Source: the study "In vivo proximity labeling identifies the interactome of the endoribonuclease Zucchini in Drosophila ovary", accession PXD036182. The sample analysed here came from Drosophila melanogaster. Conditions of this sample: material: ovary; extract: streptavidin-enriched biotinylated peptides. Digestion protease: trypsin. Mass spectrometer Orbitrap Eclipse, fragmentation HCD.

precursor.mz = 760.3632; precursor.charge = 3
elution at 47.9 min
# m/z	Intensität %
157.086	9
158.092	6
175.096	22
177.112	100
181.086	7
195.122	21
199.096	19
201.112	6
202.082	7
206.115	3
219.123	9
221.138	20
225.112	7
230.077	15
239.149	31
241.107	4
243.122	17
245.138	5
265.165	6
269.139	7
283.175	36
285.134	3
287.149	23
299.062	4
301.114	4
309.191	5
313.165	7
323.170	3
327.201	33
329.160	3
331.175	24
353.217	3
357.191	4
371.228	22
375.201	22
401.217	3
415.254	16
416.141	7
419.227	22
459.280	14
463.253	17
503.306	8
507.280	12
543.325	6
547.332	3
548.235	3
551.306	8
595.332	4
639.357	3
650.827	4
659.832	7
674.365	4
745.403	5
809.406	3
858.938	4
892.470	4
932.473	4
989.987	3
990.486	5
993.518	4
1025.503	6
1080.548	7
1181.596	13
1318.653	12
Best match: [Carbamidomethyl]-GDADFVDAIHTSTFAMGTPIR, leaning
Fragment annotation:
b2 230.077
y11 1181.596
y12 1318.653
b4 416.141
y12++ 659.832
y10 1080.548
a2 202.082
y1-NH3 158.092
y5 543.325
y19++ 1025.503
y18++ isotope 990.486
y7 745.403
y6 674.365
y16++ 858.938
y9 993.518
y12-H2O++ 650.827
b3 301.114
y8 892.470
y17++ 932.473
y15++ 809.406
y18++ 989.987